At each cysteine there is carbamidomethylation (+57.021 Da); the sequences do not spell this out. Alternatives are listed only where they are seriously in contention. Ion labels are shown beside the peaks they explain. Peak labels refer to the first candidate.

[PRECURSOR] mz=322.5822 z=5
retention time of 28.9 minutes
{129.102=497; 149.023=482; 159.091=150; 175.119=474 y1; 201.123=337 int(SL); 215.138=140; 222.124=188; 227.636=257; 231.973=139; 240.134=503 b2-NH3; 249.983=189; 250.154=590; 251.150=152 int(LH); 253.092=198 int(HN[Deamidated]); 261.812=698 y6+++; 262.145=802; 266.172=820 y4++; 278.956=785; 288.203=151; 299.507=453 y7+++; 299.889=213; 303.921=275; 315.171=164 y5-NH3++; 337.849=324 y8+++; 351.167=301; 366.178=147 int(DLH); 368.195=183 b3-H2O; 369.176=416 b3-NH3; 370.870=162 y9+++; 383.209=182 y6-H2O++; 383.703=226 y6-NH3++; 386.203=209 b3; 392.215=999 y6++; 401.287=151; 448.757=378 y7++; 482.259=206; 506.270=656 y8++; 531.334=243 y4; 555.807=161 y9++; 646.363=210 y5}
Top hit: QKEIVDLHN[Deamidated]SLRR
Confidence: secure, 98%
Modified residues: deamidation on N9
Calculated mass: 1607.8744 Da
Neutral mass: 1607.875 Da
Order taken from the database: Q1-E3, S10-R12

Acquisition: The study's record names Naja mossambica and Naja nigricincta nigricincta. Conditions of this sample: material: venom; extract: unstained SDS-PAGE, in-gel trypsin digestion; method: DDA re-run with precursor exclusion list. Protein cleavage by trypsin.